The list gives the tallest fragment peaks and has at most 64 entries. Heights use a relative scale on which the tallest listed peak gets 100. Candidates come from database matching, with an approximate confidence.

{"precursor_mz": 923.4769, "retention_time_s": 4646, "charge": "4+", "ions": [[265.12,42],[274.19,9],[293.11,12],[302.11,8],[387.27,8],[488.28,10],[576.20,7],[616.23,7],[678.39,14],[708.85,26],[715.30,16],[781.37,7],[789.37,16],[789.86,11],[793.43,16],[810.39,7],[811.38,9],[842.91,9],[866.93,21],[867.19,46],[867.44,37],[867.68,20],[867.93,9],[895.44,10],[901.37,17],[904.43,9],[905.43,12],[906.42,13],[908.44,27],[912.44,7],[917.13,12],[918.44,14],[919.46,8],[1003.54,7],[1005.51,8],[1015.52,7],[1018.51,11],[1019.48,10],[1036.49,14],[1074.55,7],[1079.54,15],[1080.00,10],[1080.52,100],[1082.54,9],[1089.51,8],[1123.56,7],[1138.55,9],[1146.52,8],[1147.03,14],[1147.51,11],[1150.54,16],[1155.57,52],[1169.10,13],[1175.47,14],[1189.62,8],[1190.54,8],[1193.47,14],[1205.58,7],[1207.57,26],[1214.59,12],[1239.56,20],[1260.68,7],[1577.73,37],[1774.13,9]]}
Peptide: IIPKPEFPRADGIVPETWIDGPKDTSVEDALER
Confidence: 0.60
Annotated peaks: y4 488.28, y8 918.44, y9 1019.48, y13++ 708.85, y29+++ 1080.52, y31+++ 1155.57, y31++++ 866.93, y22-NH3++ 1205.58, b18-NH3++ 1015.52, y31++++ isotope 867.19, y31++++ 2nd isotope 867.44, y31++++ 3rd isotope 867.68
Probably mixed in: EYWDYEAHVPSWGNQDDYQLVR, charge 3, m/z 924.08; its peaks: y2 274.19, b2 293.11, y3 387.27, y7 908.44, y8 1036.49, y9 1150.54, b9 1193.47, y13 1577.73

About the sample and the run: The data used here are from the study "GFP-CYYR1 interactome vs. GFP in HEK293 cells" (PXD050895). Material from Homo sapiens was analysed. Sample details: strain: HEK293; material: cell lysate; extract: GFP-Trap affinity pull-down. Digestion: trypsin. Fragment spectra were generated by HCD and measured on Q Exactive HF-X.